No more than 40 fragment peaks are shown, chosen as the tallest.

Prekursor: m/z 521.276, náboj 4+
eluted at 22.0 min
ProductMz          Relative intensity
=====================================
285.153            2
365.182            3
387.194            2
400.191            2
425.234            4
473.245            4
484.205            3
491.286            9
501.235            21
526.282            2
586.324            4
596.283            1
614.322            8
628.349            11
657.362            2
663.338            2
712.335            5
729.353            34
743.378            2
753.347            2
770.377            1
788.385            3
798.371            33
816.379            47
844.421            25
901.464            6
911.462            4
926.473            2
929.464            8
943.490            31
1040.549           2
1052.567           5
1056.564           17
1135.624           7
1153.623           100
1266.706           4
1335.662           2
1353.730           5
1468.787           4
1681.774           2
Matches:
1) RETNLDSLPLVDTHSKRT (prob. 99%)
PTMs: none
Elemental formula: C87H148N28O31
Explained intensity: 94%
Bond coverage: 11 of 17
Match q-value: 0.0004
From protein: Vimentin (VIM, P08670)
Protein positions: 424-441
Neutral mass: 2081.075 Da
Identified fragments: 491.286: y4; 628.349: y5; 844.421: y7; 943.490: y8; 1056.564: y9; 1153.623: y10; 1266.706: y11; 1468.787: y13; 387.194: b3; 501.235: b4; 614.322: b5; 729.353: b6; 365.182: b6^2; 816.379: b7; 929.464: b8; 926.473: y8-NH3; 1135.624: y10-H2O; 484.205: b4-NH3; 712.335: b6-NH3; 798.371: b7-H2O; 911.462: b8-H2O; 1335.662: b12-H2O; 473.245: a4; 586.324: a5; 788.385: a7; 901.464: a8; 425.234: internal PLVD; 526.282: internal PLVDT; 663.338: internal PLVDTH

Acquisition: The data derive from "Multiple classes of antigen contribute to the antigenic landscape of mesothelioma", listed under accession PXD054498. Source species: Homo sapiens. No protease step here; the peptides were measured undigested. Which instrument? Bruker Daltonics timsTOF series.